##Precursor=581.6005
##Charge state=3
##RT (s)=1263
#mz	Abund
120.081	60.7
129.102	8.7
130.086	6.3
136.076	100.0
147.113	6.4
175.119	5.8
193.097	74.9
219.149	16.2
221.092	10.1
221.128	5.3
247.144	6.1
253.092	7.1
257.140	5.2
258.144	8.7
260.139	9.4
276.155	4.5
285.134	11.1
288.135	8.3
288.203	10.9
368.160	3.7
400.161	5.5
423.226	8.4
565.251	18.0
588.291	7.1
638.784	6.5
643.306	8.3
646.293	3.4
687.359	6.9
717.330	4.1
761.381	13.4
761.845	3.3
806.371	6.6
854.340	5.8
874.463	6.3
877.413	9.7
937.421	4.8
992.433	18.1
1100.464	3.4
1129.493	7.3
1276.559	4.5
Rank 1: GYFVFHDAYGYFEK
Confidence: 0.99
Mass error: +1.2 ppm; Bonds covered: 11 of 13; Protein match: High-affinity zinc uptake system protein ZnuA (znuA, P39172); Location: 202-215; Observed mass: 1741.780 Da; Order not shown by the fragments: G1-Y2, G10-Y11
Explained peaks:
mz,ion
147.113,y1
276.155,y2
423.226,y3
643.306,y5
806.371,y6
877.413,y7
992.433,y8
1129.493,y9
565.251,y9²⁺
1276.559,y10
638.784,y10²⁺
761.845,y12²⁺
221.092,b2
368.160,b3
937.421,b8
129.102,y1-H2O
130.086,y1-NH3
258.144,y2-H2O
285.134,y4-NH3²⁺
193.097,a2
219.149,int FV-CO
247.144,int FV
253.092,int HD
400.161,int FHD
120.081,imm. F
136.076,imm. Y

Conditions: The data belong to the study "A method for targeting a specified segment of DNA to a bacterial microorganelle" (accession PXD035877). The sample analysed here came from Escherichia coli. Recorded for this sample: strain: JW0336 (Keio collection, lacI deletion); material: affinity-purified Pdu microcompartments; treatment: L-arabinose induction; dose: 0.4% L-arabinose; time: 1 h induction; medium: M9 minimal medium with 0.2% glucose; extract: SDS-PAGE gel band tryptic digest; method: nanoLC C18, solariX XR FT-ICR, HCD MS/MS. Digestion was done with trypsin. Fragmentation by HCD.